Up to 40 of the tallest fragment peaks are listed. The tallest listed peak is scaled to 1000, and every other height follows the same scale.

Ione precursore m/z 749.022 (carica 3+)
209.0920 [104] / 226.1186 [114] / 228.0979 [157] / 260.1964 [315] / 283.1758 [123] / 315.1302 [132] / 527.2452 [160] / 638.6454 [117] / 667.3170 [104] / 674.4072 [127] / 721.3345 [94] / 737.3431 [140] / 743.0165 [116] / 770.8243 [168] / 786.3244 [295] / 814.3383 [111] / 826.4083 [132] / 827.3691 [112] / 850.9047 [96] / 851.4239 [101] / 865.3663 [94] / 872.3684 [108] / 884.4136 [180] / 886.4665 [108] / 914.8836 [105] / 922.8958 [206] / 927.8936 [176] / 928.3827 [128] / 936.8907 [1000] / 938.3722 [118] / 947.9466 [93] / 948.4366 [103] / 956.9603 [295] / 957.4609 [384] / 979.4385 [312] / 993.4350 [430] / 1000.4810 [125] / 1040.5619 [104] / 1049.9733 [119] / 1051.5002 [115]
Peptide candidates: {"GSTSPDLLMHQGPPDTAEIIK with a calcium ion in place of two protons (+37.947 Da); the site is not settled": "40%"}
Marked peaks:
b18^2	936.8907
b19^2	993.4350
y17^2 13C	957.4609
y2	260.1964
y17^2	956.9603
b15^2	786.3244
b9-18	884.4136
b18-18^2	927.8936
b3-18	228.0979
b4-18	315.1302
b18-17^2	928.3827
y6	674.4072
y18^2	1000.4810
b20^2	1049.9733
precursor-18^3	743.0165
b17^2	872.3684
y18^3	667.3170
y17-17^2	948.4366
y17-18^2	947.9466

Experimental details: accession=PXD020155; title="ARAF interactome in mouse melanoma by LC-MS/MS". Species of origin: Mus musculus. Sample conditions: strain: NRAS-mutated mouse melanoma cells; material: cultured melanoma cells; medium: HAM F-12 with 10% fetal bovine serum; extract: anti-ARAF immunoprecipitation, on-bead tryptic digest. Protease: trypsin. Note that the data were acquired on Q Exactive HF-X with HCD fragmentation.